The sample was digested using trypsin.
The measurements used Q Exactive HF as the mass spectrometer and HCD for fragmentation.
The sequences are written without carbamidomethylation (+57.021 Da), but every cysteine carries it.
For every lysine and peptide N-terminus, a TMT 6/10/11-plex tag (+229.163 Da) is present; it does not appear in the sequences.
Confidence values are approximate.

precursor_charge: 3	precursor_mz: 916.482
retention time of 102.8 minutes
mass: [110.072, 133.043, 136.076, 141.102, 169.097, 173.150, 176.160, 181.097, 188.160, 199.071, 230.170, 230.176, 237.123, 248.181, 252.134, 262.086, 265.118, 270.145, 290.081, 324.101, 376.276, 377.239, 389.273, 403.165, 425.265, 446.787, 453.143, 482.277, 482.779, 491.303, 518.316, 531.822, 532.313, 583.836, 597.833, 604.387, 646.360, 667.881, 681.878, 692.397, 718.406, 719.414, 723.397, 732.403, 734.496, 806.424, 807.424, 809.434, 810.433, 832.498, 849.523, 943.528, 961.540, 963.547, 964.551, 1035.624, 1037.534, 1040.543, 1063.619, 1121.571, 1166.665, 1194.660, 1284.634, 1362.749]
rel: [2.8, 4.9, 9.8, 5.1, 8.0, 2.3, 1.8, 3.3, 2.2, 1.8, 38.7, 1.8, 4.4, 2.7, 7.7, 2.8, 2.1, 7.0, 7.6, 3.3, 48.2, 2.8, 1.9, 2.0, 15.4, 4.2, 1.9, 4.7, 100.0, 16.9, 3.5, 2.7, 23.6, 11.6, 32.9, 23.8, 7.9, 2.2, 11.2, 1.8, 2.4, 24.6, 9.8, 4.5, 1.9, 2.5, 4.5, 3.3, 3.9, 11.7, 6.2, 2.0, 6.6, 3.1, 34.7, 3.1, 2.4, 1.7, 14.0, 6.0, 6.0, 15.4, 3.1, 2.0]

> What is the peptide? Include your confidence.
FKDDVMPATYCEIDLDK (prob. 0.99)

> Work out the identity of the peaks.
133.043: imm. C(cam)
136.076: imm. Y
141.102: internal PA-CO
169.097: internal PA
230.170: cleaved tag
237.123: internal TY-CO
252.134: internal PAT-H2O
262.086: internal CE-CO
265.118: internal TY
270.145: internal PAT
290.081: internal CE
324.101: internal YC
376.276: y1
377.239: b1
403.165: internal CEI
425.265: b3²⁺
453.143: internal YCE
482.779: b4²⁺
491.303: y2
532.313: b5²⁺
597.833: b6²⁺
604.387: y3
646.360: b7²⁺
681.878: b8²⁺
719.414: y4
723.397: b9-H2O²⁺
732.403: b9²⁺
734.496: b2
832.498: y5
849.523: b3
943.528: y6-H2O
961.540: y6
964.551: b4
1035.624: a5
1063.619: b5
1121.571: y7
1166.665: a6
1194.660: b6
1284.634: y8
1362.749: b8

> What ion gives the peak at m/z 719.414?
The peak at m/z 719.414 is assigned to y4, which represents the last 4 residues (DLDK), charge 1+.

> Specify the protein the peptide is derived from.
Transmembrane 9 superfamily member 3 (TM9SF3, Q9HD45), residues 98 to 114.

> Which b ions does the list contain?
b1, b2, b3, b4, b5, b6, b7, b8 and b9.

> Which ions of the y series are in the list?
y1, y2, y3, y4, y5, y6, y7 and y8.